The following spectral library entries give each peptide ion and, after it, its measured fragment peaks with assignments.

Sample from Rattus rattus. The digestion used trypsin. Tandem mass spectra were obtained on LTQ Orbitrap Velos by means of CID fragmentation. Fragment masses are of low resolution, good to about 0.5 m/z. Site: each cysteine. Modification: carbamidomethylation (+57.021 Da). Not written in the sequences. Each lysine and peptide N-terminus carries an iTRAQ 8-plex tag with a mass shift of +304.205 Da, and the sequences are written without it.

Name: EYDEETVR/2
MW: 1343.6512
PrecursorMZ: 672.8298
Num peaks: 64
201.1 11
274.2 9 y2
288.3 10
375.3 18 y3
388.3 13
431.3 24
432.3 8
434.3 56 b1
435.3 9 b1 iso1
486.2 8 y4-H2O
491.2 29
504.3 28 y4
516.3 10
546.3 16
558.4 18
569.4 7 a2
576.4 27
589.1 22
596.7 9
597.5 18 b2
604.4 54
605.5 11
606.4 7
614.1 8
615.3 16
621.0 22
623.1 26
633.4 100 y5
634.4 27 y5 iso1
639.8 24
640.7 77
641.5 24
712.4 77 b3
713.4 15 b3 iso1
740.5 81
741.4 28
748.4 17 y6
812.4 9
841.5 22 b4
910.6 22
911.5 72 y7
912.5 25 y7 iso1
913.6 16
970.5 20 b5
971.5 8 b5 iso1
1022.5 19
1023.6 9
1039.6 21
1040.5 96
1041.5 42
1053.5 11 b6-H2O
1071.6 10 b6
1124.6 10
1125.6 11
1126.5 22
1127.6 11
1180.6 9
1182.7 7
1196.5 8
1198.6 11
1199.7 8
1200.6 12
1201.6 8
1202.6 7
Match confidence: confident